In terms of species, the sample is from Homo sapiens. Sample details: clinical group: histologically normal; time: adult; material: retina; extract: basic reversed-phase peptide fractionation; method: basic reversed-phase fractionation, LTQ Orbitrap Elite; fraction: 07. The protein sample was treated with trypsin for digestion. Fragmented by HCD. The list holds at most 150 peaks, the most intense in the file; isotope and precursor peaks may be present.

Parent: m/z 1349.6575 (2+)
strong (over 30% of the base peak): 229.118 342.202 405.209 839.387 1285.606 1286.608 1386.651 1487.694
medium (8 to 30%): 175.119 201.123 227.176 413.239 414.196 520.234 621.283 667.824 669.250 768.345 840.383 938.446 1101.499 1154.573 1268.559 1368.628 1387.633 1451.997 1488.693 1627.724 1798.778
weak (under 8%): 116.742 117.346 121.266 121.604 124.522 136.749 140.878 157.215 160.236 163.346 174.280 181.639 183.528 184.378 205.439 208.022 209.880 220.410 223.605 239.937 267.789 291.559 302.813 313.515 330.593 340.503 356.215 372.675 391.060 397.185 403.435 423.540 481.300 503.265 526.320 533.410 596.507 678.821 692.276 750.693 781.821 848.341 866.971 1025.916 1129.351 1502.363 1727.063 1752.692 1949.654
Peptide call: VEIIANDQGNR(+0.98)TTPSYVAFTDTER (confidence 0.50); alternatively VEIIANDQGNRTTPSYVAFTDTER via the M+1 peak (confidence 0.35); alternatively VEIIANDQ(+0.98)GNRTTPSYVAFTDTER (confidence 0.05)
Observed mass: 2697.300 Da
Labelled peaks (best match):
ion	m/z
y11	1285.606
b2	229.118
y3	405.209
b3	342.202
y12	1386.651
y11 isotope	1286.608
y7	839.387
y13	1487.694
y5	621.283
y13 isotope	1488.693
y8	938.446
y1	175.119
y6	768.345
y7 isotope	840.383
a2	201.123
y12-H2O	1368.628
internal-IAND	414.196
y4	520.234
internal-II	227.176
b5	526.320
internal-EII	356.215